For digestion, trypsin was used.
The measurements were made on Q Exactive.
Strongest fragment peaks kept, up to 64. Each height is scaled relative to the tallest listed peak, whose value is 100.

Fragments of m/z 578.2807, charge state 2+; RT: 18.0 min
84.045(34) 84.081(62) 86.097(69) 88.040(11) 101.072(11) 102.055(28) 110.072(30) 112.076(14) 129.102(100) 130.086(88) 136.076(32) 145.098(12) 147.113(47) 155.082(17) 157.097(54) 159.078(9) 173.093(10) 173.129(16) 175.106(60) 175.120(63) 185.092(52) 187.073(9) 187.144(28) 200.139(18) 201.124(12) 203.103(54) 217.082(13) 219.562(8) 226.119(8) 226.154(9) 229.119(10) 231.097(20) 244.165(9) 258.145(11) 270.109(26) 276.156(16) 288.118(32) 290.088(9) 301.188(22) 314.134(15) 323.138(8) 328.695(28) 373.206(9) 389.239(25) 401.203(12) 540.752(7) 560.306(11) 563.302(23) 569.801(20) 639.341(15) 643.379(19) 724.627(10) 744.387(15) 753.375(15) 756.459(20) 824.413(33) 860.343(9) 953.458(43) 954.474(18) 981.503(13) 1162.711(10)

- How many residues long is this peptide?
  Number of residues: 10.

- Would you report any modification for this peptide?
  Modifications to report: none.

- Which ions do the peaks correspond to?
  m/z 84.045: immonium E-H2O
m/z 84.081: immonium K-NH3
m/z 86.097: immonium L/I
m/z 102.055: immonium E
m/z 129.102: y1-H2O+
m/z 130.086: y1-NH3+
m/z 136.076: immonium Y
m/z 147.113: y1+
m/z 175.106: a2+
m/z 185.092: b2-H2O+
m/z 203.103: b2+
m/z 258.145: y2-H2O+
m/z 276.156: y2+
m/z 314.134: b3-H2O+
m/z 389.239: y3+
m/z 639.341: y5+
m/z 753.375: y6+
m/z 824.413: y7+
m/z 953.458: y8+

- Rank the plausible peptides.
  TTEANSYLEK (0.99)
Likely interfering peptide: ATDLIVDKPGK (2+, m/z 578.83): b2+ 173.093, b3+ 288.118, y3+ 301.188, b4+ 401.203, y6+ 643.379, y7+ 756.459